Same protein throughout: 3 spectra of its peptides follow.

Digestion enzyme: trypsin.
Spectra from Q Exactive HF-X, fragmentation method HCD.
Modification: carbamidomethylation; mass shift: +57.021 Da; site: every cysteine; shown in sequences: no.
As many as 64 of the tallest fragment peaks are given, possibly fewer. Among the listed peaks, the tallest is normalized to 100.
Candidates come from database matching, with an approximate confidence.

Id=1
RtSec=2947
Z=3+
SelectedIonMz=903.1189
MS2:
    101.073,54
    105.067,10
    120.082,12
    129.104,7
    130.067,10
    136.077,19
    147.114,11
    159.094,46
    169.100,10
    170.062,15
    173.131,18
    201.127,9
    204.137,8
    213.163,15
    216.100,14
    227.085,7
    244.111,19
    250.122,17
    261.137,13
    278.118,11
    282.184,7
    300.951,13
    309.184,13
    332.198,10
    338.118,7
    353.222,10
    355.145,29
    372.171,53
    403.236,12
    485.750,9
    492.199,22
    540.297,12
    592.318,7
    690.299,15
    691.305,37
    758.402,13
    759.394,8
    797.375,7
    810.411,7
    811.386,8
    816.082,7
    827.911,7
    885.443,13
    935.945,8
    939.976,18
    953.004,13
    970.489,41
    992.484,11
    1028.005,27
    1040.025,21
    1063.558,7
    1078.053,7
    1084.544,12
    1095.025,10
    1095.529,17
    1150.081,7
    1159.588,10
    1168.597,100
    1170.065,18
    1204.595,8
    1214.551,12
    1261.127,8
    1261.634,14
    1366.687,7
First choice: WGQPAIAITDHGGAQSFPDAFHAGQK, probability 99%
Assignments:
- 101.07: immonium Q
- 120.08: immonium F
- 129.10: y1-18
- 147.11: y1
- 159.09: immonium W
- 169.10: PA internal
- 216.10: QS internal
- 244.11: b2
- 282.18: PAI internal
- 332.20: y3
- 353.22: PAIA internal
- 355.15: b3-17
- 372.17: b3
- 403.24: y4
- 485.75: y9^2+
- 540.30: y5
- 758.40: y7
- 827.91: y16^2+
- 935.95: y18^2+
- 970.49: y9
- 992.48: y19^2+
- 1028.01: y20^2+
- 1084.54: y21^2+
- 1159.59: y23-18^2+
- 1168.60: y23^2+
- 1204.60: y11
- 1261.13: y25^2+
- 1261.63: y25^2+ 13C

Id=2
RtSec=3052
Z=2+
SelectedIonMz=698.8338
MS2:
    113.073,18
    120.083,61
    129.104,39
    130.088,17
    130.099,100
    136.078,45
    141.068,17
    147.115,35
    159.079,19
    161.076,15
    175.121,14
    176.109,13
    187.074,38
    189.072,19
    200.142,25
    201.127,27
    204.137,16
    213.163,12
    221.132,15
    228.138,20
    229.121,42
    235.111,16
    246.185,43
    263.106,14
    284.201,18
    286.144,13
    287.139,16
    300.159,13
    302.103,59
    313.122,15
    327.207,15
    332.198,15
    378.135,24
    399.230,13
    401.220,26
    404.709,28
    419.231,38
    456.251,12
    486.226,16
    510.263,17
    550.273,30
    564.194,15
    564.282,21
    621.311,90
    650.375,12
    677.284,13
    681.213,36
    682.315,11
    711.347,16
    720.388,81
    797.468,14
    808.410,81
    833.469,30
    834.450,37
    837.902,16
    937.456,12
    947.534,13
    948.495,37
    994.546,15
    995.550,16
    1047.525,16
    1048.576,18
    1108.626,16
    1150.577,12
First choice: ADDFDLVAMSQGK, probability 99%
Assignments:
- 120.08: immonium F
- 129.10: y1-18
- 130.09: y1-17
- 147.12: y1
- 159.08: a2
- 187.07: b2
- 204.14: y2
- 284.20: LVA internal
- 302.10: b3
- 332.20: y3
- 378.14: DDF internal
- 399.23: DLVA internal
- 401.22: y4-18
- 419.23: y4
- 550.27: y5
- 621.31: y6
- 677.28: b6
- 720.39: y7
- 833.47: y8
- 948.50: y9
Looks chimeric with: FTGQGEKLDALEPFYPER/3 at m/z 699.69, with y1 175.12, y4 564.28, y6 808.41, y7 937.46, b10 1047.53

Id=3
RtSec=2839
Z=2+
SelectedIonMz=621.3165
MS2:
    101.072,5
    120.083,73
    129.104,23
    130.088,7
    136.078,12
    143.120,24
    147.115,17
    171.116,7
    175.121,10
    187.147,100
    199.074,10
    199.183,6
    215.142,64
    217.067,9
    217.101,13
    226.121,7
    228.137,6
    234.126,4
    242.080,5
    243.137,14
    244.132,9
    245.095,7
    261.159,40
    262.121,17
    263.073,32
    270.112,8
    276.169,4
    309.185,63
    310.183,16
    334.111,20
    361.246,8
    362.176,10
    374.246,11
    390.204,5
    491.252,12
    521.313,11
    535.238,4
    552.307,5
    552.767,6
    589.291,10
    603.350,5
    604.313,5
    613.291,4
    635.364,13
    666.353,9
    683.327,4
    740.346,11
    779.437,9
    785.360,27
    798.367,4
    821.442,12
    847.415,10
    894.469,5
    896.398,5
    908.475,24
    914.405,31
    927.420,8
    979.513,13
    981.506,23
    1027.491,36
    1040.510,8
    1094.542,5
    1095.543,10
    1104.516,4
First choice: TLIEYMTENK, probability 99%
Assignments:
- 129.10: y1-18
- 130.09: y1-17
- 136.08: immonium Y
- 147.12: y1
- 187.15: a2
- 215.14: b2
- 244.13: y2-17
- 261.16: y2
- 390.20: y3
- 491.25: y4
- 785.36: y6
- 896.40: y7-18
- 914.41: y7
- 1027.49: y8
Looks chimeric with: M(+15.99)DASWNFINK/2 at m/z 621.29, with b2 263.07, b3 334.11, y3 374.25, y4 521.31, y5 635.36, y6 821.44, y7 908.48, y8 979.51, y9 1094.54

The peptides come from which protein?
DNA polymerase III PolC-type (polC, A0AAW8RE42, Carnobacterium divergens).

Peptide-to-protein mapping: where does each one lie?
WGQPAIAITDHGGAQSFPDAFHAGQK (369-394), ADDFDLVAMSQGK (1306-1318), TLIEYMTENK (1421-1430).

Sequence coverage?
The peptides cover 49 of the 1447 residues, i.e. 3%.